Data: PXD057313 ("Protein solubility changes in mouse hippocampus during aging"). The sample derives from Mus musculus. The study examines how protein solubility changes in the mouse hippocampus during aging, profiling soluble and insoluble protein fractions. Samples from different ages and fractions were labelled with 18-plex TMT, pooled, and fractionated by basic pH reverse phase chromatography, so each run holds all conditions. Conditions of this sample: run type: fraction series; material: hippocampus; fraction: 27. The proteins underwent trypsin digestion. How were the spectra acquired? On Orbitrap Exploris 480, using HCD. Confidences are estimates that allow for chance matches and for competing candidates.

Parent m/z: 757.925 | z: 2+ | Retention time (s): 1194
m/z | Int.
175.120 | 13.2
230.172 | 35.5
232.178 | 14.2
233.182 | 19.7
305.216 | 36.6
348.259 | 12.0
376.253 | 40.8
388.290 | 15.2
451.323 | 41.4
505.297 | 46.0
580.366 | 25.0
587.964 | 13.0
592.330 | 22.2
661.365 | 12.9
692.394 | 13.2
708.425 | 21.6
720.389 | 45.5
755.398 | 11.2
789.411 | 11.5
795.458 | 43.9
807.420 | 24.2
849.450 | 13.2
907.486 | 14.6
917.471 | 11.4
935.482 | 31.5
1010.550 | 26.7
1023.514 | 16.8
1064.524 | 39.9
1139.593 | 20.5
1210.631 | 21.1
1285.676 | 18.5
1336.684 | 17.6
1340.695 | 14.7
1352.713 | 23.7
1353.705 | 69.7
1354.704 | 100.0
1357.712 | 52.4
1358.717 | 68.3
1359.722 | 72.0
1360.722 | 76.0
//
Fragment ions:
505.297	b2
720.389	b4
795.458	y4
451.323	y1
376.253	b1
1064.524	b7
305.216	whole tag
935.482	b6
1010.550	y6
580.366	y2
807.420	b5
592.330	b3
708.425	y3
1139.593	y7
907.486	a6
692.394	a4
348.259	a1
789.411	b5-18
917.471	b6-18
Match: [TMTpro]-AESQSQEK[TMTpro]
Chance of being right: 0.99
Competing matches: none in contention
Modifications: a TMTpro tag on the N-terminus and a TMTpro tag on K8 | Monoisotopic mass: 1513.8233 Da | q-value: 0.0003